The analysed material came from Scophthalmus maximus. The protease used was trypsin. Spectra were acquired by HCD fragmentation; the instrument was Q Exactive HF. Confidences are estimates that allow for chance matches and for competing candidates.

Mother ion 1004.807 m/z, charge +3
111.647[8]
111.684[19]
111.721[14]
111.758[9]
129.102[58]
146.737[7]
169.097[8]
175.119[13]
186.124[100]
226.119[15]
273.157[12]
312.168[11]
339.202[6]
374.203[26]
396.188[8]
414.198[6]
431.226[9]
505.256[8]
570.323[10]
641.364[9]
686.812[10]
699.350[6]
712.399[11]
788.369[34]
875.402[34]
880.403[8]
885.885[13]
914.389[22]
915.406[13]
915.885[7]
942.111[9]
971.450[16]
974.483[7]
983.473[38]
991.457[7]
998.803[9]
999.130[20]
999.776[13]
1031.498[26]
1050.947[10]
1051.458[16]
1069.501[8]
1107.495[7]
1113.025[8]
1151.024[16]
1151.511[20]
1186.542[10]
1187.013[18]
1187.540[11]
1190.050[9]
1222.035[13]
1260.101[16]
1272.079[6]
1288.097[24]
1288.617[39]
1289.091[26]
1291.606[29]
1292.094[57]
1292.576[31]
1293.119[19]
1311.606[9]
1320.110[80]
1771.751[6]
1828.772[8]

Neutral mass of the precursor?
3011.399 Da; that is (m/z − 1.00728) times 3.

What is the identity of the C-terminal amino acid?
R = arginine.

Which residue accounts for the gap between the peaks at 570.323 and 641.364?
Observed difference: 71.041. Matching residue: alanine (A). Residue mass: 71.037.

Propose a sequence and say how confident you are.
TSGKPVAASLC(cam)IGPEGDM(ox)H(cam)GVSPGEC(cam)AVR, probability 0.85

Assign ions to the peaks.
{"175.119": "y1 +R", "505.256": "y4 +C(cam)AV", "788.369": "y7 +PGE", "875.402": "y8 +S", "974.483": "y9 +V", "1031.498": "y10 +G", "686.812": "y12^2 +M(ox)H(cam)", "885.885": "y16^2", "914.389": "y17^2 +G", "1050.947": "y19^2 +C(cam)I", "1107.495": "y20^2 +L", "1151.024": "y21^2 +S", "1186.542": "y22^2 +A", "1222.035": "y23^2 +A", "1320.110": "y25^2 +PV", "942.111": "y27^3 +GK", "374.203": "b4", "570.323": "b6 +PV", "641.364": "b7 +A", "712.399": "b8 +A", "991.457": "b19^2", "1069.501": "b21^2 +GV", "1113.025": "b22^2 +S", "1190.050": "b24^2 +PG", "1311.606": "y25-NH3^2", "983.473": "precursor-CH4SO^3", "998.803": "precursor-H2O^3", "999.130": "precursor-NH3^3", "273.157": "SGK internal", "339.202": "PVAA internal", "1051.458": "y19^2 13C"}